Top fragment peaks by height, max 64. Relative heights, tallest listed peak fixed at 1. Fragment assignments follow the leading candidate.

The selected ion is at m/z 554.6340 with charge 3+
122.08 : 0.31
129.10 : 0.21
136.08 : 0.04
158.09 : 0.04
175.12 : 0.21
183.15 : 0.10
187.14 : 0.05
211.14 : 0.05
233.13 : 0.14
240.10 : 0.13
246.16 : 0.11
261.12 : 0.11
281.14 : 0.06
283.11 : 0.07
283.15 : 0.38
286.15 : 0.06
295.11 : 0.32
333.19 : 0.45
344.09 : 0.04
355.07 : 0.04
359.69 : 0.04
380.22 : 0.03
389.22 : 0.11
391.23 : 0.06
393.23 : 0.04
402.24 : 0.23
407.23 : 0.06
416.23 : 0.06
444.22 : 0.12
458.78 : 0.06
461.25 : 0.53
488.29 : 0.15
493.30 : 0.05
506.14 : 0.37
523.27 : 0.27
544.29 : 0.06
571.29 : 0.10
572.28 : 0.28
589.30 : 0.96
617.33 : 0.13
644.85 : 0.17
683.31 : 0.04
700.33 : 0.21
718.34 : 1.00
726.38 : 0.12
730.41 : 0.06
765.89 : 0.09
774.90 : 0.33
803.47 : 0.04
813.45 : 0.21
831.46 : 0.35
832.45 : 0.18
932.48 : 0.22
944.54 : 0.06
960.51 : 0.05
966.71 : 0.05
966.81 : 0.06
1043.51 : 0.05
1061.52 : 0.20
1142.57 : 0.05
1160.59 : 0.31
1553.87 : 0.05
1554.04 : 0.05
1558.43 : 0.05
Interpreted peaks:
mz,ion
718.34,y6
589.30,y5
461.25,y4
333.19,y3
831.46,b7
774.90,y13++
1160.59,y10
572.28,y5-NH3
932.48,y8
175.12,y1
813.45,b7-H2O
1061.52,y9
644.85,y11++
488.29,int. PYKV
233.13,int. PY-CO
617.33,int. PYKVE
444.22,y4-NH3
726.38,y12++
246.16,y2
389.22,int. PYK
261.12,int. PY
571.29,y5-H2O
183.15,a2
765.89,y13-H2O++
407.23,b7-H2O++
416.23,b7++
286.15,y5-H2O++
944.54,b8
391.23,int. YKV
730.41,b6
1142.57,y10-H2O
211.14,b2
1043.51,y9-H2O
136.08,imm Y
803.47,a7
158.09,y1-NH3
Likeliest peptide: LPYKVETIEQQSAR
Conf.: 0.99
Chemical formula: C73H120N20O24 | Theoretical neutral mass: 1660.8784 Da | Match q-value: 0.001 | Species: Spironucleus salmonicida | Neutral mass: 1660.880 Da | Order not shown by the fragments: none

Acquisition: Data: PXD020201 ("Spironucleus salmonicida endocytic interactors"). Species sampled: Spironucleus salmonicida. Sample conditions: extract: native anti-HA co-immunoprecipitation eluate. Proteolysis was carried out with trypsin. Data acquired on Orbitrap Fusion Lumos.